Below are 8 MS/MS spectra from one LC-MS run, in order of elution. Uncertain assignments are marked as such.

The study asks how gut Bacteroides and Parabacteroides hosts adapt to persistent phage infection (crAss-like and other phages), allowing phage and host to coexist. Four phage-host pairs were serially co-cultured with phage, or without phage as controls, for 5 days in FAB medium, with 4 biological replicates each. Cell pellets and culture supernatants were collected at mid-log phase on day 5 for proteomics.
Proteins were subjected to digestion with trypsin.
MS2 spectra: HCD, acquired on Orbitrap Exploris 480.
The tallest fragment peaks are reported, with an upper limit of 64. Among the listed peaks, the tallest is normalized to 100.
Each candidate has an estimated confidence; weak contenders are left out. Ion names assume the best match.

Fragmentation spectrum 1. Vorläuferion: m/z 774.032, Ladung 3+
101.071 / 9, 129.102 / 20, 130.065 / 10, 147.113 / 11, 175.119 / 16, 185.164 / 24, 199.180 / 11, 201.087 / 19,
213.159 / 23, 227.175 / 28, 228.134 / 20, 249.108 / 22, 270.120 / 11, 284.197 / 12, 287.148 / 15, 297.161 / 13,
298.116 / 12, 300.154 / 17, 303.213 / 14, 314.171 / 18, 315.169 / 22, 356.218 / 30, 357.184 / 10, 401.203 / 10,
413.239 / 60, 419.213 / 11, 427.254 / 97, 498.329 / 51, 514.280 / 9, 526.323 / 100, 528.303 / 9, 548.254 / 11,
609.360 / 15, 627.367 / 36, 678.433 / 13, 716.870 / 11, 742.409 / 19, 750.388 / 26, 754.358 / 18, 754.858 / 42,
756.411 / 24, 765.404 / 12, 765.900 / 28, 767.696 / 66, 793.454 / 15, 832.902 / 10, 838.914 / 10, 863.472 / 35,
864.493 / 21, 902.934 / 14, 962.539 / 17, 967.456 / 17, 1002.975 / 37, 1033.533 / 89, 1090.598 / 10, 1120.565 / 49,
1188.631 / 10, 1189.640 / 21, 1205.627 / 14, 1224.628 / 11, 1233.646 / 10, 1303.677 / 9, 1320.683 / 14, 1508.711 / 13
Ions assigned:
- a1, 101.07
- y1, 175.12
- a2, 287.15
- b2-NH3, 298.12
- y2, 303.21
- y5, 678.43
- y12++, 716.87
- prec-H2O+++, 767.70
- y6, 793.45
- y7, 864.49
- y15++, 902.93
- y16++, 967.46
- y17++, 1002.98
- y10, 1224.63
Ranked matches:
1. QWAEENEHAC[+57.0215]SLADYVIKR at M+1 (strong)
Formula: C100H151N29O33S | Explained intensity: 18% | Measured neutral mass: 2319.074 Da (M+1 peak)

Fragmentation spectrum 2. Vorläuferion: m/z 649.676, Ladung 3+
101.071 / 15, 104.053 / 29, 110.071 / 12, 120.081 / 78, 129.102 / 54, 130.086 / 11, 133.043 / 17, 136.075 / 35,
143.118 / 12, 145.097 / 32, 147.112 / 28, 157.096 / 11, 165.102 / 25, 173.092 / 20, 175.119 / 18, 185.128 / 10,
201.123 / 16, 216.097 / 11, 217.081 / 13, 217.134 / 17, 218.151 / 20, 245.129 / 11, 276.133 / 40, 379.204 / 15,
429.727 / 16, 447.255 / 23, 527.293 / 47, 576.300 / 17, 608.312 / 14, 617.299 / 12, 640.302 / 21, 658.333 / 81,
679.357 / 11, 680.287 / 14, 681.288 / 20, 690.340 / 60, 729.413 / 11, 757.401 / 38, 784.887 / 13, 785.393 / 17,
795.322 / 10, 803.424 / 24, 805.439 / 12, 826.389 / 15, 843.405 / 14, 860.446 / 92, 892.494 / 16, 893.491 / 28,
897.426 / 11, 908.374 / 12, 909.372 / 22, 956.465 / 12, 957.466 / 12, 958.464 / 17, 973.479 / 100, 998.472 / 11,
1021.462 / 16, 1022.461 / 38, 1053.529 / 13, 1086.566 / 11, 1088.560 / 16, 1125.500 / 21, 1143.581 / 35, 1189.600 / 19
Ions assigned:
- Q immonium, 101.07
- M immonium, 104.05
- y1-H2O, 129.10
- y1-NH3, 130.09
- y1, 147.11
- y2-NH3, 201.12
- int(TD), 217.08
- y2, 218.15
- b6++, 379.20
- b7++, 429.73
- y4, 447.26
- b4, 527.29
- y5, 576.30
- b5, 658.33
- y6, 690.34
- b6, 757.40
- y7, 803.42
- y8, 860.45
- b8, 973.48
- b9, 1086.57
- y10, 1088.56
- b10, 1143.58
- y11, 1189.60
Ranked matches:
1. RIEQMVTDLGLNETQAK at M+1 (very strong)
Formula: C81H140N24O29S | Explained intensity: 51% | Measured neutral mass: 1946.006 Da (M+1 peak)

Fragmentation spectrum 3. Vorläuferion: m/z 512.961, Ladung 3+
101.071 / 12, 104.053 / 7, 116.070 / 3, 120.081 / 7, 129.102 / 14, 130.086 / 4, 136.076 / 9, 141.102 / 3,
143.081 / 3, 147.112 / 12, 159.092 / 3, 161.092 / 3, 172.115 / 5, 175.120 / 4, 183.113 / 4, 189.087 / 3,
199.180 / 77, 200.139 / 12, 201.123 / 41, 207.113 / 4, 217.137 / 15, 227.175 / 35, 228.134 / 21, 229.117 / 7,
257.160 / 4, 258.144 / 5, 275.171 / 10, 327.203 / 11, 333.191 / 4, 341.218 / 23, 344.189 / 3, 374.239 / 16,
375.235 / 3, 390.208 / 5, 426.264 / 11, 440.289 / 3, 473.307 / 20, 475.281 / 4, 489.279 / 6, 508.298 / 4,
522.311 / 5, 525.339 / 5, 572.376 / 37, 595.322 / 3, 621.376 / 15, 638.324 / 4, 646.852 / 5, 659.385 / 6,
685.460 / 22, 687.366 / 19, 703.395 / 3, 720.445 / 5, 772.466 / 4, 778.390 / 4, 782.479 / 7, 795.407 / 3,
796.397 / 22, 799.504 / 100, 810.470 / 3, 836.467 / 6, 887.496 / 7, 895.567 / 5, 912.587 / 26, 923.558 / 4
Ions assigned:
- Q immonium, 101.07
- F immonium, 120.08
- y1-H2O, 129.10
- y1-NH3, 130.09
- y1, 147.11
- y6++, 344.19
- b3, 375.24
- y4, 475.28
- b4, 522.31
- b5, 621.38
- y6, 687.37
- b6, 720.45
Ranked matches:
1. KFVFVVQPDNTLK at M+2 (moderate)
Measured neutral mass: 1535.861 Da (M+2 peak)

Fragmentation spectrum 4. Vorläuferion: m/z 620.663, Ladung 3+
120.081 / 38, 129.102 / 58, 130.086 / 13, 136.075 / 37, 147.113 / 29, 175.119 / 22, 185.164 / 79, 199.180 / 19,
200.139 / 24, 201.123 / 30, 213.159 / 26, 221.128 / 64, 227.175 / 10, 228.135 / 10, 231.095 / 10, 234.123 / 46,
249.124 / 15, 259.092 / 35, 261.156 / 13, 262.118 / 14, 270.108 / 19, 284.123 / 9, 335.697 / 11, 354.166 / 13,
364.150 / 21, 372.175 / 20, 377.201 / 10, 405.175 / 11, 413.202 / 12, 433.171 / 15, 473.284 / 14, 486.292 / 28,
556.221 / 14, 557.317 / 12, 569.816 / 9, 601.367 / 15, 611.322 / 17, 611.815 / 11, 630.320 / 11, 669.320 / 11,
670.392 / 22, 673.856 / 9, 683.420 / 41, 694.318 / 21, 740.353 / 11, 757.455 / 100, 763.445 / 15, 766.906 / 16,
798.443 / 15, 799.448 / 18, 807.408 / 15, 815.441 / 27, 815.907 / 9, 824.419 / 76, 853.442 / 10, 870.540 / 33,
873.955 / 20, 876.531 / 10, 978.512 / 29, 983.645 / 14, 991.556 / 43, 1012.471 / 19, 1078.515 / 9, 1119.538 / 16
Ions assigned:
- y1-H2O, 129.10
- y1-NH3, 130.09
- Y immonium, 136.08
- y1, 147.11
- a2, 185.16
- b2, 213.16
- y2, 261.16
- y6, 669.32
- y12++, 673.86
- y7, 740.35
- y14++, 766.91
- y15-NH3++, 815.91
- y15++, 824.42
- y8, 853.44
- y16++, 873.96
- y10, 1119.54
Ranked matches:
1. LVDSVVKHELASSAYNK (very strong)
Formula: C82H134N22O27 | Explained intensity: 29% | Measured neutral mass: 1858.967 Da

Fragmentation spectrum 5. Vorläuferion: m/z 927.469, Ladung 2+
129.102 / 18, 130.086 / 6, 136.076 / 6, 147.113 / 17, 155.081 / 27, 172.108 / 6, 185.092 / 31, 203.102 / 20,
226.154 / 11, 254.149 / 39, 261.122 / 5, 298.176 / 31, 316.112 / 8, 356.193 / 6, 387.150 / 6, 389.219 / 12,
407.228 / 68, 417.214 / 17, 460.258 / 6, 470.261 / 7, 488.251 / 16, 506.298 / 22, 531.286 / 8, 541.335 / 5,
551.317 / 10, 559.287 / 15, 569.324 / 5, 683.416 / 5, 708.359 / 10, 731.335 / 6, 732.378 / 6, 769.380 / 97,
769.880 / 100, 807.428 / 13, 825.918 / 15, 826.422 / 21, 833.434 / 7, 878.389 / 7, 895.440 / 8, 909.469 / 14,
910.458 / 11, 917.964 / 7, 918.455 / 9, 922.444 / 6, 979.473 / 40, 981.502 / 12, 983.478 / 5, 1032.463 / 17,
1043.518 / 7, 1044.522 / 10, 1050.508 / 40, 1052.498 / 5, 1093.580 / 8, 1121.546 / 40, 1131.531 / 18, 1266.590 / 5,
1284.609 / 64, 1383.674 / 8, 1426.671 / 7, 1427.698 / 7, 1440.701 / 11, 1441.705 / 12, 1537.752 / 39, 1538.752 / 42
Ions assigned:
- y1-H2O, 129.10
- y1-NH3, 130.09
- Y immonium, 136.08
- y1, 147.11
- int(PG), 155.08
- b2-H2O, 185.09
- b2, 203.10
- int(PGV), 254.15
- int(PY), 261.12
- b3-H2O, 298.18
- y3-H2O, 389.22
- y3, 407.23
- int(PGVY), 417.21
- b5, 470.26
- int(PGVYA), 488.25
- y4, 506.30
- a6, 541.34
- b6-H2O, 551.32
- int(PGVYAA), 559.29
- b6, 569.32
- y6, 708.36
- y15++, 769.38
- y15++ iso1, 769.88
- y7, 807.43
- y16++, 825.92
- y16++ iso1, 826.42
- prec-H2O++, 917.96
- prec-NH3++, 918.46
- y8, 922.44
- y9, 979.47
- y10, 1050.51
- y11, 1121.55
- y12-H2O, 1266.59
- y12, 1284.61
- y13, 1383.67
- y14, 1440.70
- y14 iso1, 1441.71
- y15, 1537.75
- y15 iso1, 1538.75
Ranked matches:
1. TTLPGVYAAGDVSDVPYK at M+1 (very strong)
Formula: C84H129N19O28 | Explained intensity: 82% | Species: Bacteroides intestinalis | Measured neutral mass: 1852.923 Da (M+1 peak)

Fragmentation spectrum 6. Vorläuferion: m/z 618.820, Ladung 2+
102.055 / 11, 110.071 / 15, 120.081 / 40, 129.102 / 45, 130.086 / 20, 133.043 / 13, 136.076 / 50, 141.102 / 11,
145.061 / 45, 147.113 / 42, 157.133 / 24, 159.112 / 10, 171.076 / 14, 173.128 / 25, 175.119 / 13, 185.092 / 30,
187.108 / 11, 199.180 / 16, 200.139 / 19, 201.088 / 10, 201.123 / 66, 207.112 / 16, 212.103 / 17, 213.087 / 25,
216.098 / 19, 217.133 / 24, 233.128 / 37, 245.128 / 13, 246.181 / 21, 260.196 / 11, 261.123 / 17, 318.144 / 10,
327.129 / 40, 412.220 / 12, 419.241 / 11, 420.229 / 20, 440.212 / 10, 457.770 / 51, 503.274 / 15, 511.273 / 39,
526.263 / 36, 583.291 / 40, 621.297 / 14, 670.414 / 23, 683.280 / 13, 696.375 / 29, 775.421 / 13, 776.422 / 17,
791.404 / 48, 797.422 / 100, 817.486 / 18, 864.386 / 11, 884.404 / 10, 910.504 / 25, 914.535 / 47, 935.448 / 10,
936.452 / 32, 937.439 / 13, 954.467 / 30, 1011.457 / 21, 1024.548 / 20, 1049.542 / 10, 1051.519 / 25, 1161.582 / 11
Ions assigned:
- y1-H2O, 129.10
- y1-NH3, 130.09
- C(cam) immonium, 133.04
- Y immonium, 136.08
- y1, 147.11
- a2, 185.09
- b2, 213.09
- y2, 260.20
- b3, 327.13
- a4, 412.22
- y3, 420.23
- b4, 440.21
- y4, 583.29
- y5, 696.38
- y6, 797.42
- y7, 910.50
- y8, 1024.55
Ranked matches:
1. DPNITIYC[+57.0215]LK (very strong)
Formula: C55H89N13O17S | Explained intensity: 34% | Species: Bacteroides intestinalis | Measured neutral mass: 1235.625 Da

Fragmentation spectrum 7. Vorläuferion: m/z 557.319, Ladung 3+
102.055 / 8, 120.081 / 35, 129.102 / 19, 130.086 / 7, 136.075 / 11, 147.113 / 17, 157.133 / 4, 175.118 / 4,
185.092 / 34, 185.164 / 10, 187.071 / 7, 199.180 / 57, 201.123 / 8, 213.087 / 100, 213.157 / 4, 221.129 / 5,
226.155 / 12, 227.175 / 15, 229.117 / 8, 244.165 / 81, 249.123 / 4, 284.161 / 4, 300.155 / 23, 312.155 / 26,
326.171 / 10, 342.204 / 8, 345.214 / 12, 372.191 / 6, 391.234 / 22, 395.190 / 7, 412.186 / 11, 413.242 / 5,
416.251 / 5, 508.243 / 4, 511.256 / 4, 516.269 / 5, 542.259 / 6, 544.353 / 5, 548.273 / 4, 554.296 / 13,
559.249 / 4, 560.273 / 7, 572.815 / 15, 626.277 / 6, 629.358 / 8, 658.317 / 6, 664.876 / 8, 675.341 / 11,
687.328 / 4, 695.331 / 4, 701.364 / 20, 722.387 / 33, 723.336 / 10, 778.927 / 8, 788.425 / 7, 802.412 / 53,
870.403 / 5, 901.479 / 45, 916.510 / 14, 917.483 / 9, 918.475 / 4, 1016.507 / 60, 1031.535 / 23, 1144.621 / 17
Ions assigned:
- y1-H2O, 129.10
- y1-NH3, 130.09
- y1, 147.11
- a2, 199.18
- b2, 227.18
- int(IDA), 300.16
- b3, 342.20
- y3, 345.21
- b4, 413.24
- y4, 416.25
- y10++, 516.27
- y5, 544.35
- y11++, 572.82
- y12++, 629.36
- y13++, 664.88
- y14++, 722.39
- y15++, 778.93
- y9, 916.51
- y10, 1031.54
- y11, 1144.62
Ranked matches:
1. IIDAILDGSIDKAPTK (strong)
2. IIDAILDGSIDKATPK (very weak)
These differ by one swap of neighbours.
Formula: C74H128N18O25 | Explained intensity: 30% | Measured neutral mass: 1668.935 Da

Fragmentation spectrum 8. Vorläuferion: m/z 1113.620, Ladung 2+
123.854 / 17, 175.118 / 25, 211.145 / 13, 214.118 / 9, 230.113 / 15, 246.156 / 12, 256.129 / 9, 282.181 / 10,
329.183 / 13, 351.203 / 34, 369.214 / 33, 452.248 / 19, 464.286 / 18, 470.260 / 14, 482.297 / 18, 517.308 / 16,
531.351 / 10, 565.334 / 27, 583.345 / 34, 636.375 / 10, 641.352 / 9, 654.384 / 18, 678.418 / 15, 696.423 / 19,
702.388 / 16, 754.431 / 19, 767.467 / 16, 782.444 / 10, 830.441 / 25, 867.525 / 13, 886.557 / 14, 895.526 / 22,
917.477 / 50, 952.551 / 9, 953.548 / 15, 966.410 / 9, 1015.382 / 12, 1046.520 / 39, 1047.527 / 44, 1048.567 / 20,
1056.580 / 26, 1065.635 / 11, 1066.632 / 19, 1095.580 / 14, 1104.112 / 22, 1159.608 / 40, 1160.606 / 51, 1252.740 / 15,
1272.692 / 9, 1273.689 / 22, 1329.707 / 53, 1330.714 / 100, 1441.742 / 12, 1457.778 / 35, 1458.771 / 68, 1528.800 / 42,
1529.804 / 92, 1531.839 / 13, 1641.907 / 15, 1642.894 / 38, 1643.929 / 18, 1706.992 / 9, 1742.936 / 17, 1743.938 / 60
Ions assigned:
- y1, 175.12
- b2, 211.15
- y2, 246.16
- int(PAS), 256.13
- b3, 282.18
- b4-H2O, 351.20
- b4, 369.21
- b5-H2O, 464.29
- int(PASIT), 470.26
- b5, 482.30
- y5, 517.31
- b6-H2O, 565.33
- b6, 583.35
- b7-H2O, 678.42
- b7, 696.42
- y7, 702.39
- b8, 767.47
- y9, 830.44
- a9, 867.53
- b9, 895.53
- y10, 917.48
- b10, 952.55
- b10 iso1, 953.55
- y11, 1046.52
- y11 iso1, 1047.53
- b11, 1065.64
- b11 iso1, 1066.63
- prec-NH3++, 1104.11
- y12, 1159.61
- y12 iso1, 1160.61
- y13, 1272.69
- y13 iso1, 1273.69
- y14, 1329.71
- y14 iso1, 1330.71
- y15, 1457.78
- y15 iso1, 1458.77
- y16, 1528.80
- y16 iso1, 1529.80
- y17, 1641.91
- y18, 1742.94
- y18 iso1, 1743.94
Ranked matches:
1. IPASITLAQGLLESGAGQSALAR at M+2 (very strong)
Formula: C96H166N28O32 | Explained intensity: 77% | Measured neutral mass: 2225.225 Da (M+2 peak)